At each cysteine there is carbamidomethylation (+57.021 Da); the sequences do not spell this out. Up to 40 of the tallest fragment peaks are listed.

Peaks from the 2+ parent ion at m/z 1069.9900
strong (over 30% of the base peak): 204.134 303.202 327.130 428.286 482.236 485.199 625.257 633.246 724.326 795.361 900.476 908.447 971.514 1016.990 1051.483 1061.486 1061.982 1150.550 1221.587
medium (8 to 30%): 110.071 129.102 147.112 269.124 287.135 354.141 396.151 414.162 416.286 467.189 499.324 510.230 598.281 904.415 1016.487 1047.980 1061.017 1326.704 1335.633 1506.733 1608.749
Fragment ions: nothing assigned
First choice: no peptide assigned
Neutral mass: 2137.965 Da

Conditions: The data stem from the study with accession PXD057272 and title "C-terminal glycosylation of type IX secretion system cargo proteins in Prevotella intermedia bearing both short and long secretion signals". The biological material was derived from Prevotella intermedia ATCC 25611 = DSM 20706. Protease: trypsin. The instrument in this experiment was Orbitrap Fusion Lumos.